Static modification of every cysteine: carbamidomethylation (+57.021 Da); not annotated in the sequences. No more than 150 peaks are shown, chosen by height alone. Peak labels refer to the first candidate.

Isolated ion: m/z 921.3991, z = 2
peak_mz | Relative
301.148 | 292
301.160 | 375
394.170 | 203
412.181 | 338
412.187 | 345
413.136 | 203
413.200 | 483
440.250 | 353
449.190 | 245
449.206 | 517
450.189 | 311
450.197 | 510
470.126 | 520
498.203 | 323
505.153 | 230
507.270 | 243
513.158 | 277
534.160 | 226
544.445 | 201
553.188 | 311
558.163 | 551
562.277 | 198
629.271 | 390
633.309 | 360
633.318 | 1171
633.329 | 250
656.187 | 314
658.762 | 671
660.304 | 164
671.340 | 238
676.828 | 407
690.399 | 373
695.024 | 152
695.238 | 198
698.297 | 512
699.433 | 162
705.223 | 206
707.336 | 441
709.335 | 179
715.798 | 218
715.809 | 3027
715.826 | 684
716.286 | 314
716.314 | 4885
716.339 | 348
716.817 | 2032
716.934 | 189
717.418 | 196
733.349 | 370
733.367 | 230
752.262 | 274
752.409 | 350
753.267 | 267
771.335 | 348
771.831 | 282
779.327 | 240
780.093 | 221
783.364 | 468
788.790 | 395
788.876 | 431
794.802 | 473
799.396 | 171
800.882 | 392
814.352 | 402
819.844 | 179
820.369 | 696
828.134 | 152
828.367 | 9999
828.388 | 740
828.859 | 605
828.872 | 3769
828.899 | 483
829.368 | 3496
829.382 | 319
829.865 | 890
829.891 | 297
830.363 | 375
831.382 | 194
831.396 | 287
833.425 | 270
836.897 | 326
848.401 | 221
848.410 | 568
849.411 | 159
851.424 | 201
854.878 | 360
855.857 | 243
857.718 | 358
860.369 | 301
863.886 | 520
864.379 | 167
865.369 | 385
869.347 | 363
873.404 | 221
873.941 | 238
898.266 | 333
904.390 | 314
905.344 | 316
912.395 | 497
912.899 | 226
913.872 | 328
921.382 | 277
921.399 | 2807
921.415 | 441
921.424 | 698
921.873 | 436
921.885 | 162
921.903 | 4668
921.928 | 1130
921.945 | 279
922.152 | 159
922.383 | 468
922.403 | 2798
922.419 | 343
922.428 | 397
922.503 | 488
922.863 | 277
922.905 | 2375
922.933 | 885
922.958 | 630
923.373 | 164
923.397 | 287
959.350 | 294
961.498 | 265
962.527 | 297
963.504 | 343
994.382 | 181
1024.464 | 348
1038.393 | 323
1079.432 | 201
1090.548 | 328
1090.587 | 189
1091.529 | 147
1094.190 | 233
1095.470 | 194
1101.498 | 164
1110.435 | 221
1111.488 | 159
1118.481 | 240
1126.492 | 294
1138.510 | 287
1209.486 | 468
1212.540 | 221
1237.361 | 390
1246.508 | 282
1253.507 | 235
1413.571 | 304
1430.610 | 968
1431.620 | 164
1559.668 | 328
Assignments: 449.190: y3 +NCR | 562.277: y4 +I | 633.318: y5 +A | 848.401: y7 +NT | 961.498: y8 +L | 1090.548: y9 +E | 1430.610: y11 +PY[Phospho] | 715.809: y11(2+) | 828.367: y13(2+) +PQ | 863.886: y14(2+) +A | 412.181: b4 | 752.262: b6 +PY[Phospho] | 994.382: b8 +EL | 1209.486: b10 +NT | 716.339: y6-H2O | 831.382: y7-NH3 | 658.762: y10-NH3(2+) | 1413.571: y11-NH3 | 771.335: y12-NH3(2+) | 819.844: y13-NH3(2+) | 854.878: y14-H2O(2+) | 394.170: b4-H2O | 912.395: parent-H2O(2+) | 921.399: parent(2+) | 716.314: y11(2+)+i | 716.817: y11(2+)+2i | 753.267: b6+i | 771.831: y12-NH3(2+)+i | 828.872: y13(2+)+i | 829.368: y13(2+)+2i | 829.865: y13(2+)+3i | 849.411: y7+i | 912.899: parent-H2O(2+)+i | 1431.620: y11+i
Leading candidate: DAPQPY[Phospho]ELNTAINCR (99%)
Formula: C74H117N22O29PS; Intensity explained: 46%; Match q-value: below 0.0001; Protein's organism: Homo sapiens; Order not shown by the fragments: P3-Q4, P5-Y6, N9-T10, N13-R15

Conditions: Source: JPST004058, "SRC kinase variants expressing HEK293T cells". The sample was taken from Homo sapiens. Recorded for this sample: strain: HEK293T; material: cell lysate; extract: TiO2 phosphopeptide enrichment. Proteins were subjected to digestion with trypsin.